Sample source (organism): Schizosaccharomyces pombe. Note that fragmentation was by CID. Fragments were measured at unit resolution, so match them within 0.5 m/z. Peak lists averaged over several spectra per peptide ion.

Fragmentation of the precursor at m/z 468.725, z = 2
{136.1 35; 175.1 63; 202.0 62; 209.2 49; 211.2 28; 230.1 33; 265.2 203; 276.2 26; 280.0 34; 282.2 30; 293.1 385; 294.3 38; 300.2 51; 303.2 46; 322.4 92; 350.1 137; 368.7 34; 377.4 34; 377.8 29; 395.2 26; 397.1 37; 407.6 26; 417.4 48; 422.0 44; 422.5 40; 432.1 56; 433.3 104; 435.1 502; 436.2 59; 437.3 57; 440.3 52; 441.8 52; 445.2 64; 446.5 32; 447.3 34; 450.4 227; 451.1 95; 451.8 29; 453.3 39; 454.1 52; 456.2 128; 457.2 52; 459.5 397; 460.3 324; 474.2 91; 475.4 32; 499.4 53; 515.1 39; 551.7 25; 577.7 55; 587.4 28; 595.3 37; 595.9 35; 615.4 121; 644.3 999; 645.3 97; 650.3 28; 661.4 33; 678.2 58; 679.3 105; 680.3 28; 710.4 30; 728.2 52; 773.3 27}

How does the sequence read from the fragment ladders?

The precursor has m/z 468.725 and charge 2+, which gives a neutral mass of 935.435 Da.

The y series goes from the C-terminus, and its starting value is water plus a proton (19.018):
y1 175.1: +156.1 = R
y? 474.2: +299.1 = a gap (could be L/I + W, in either order)
y? 644.3: +170.1 = a gap (could be A + V, or G + L/I, in either order)
y? 773.3: +129.0 = E
Taking the last y ion from MH+ leaves 163.1 = Y

b series | from N-terminus | start H+ (1.007):
b2 293.1: +292.1 = a gap (could be E + Y, in either order)
b3 350.1: +57.0 = G

b 350.1 plus y 474.2 differs from the neutral mass plus two protons by 113.2 = L/I

Putting the steps together: YEGL[299.1 Da]R. This is not a full sequence. L is written for L/I.

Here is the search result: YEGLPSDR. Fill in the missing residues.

299.1: PSD, 299.112 by calculation
Total: 935.435 Da calculated, 935.435 Da from the precursor.

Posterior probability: 0.99
Fragment ions: [(175.1, "y1"), (265.2, "a2"), (293.1, "b2"), (350.1, "b3"), (445.2, "b4-H2O"), (456.2, "y4-H2O"), (459.5, "precursor-H2O++"), (474.2, "y4"), (475.4, "y4 iso1"), (644.3, "y6"), (645.3, "y6 iso1"), (773.3, "y7")]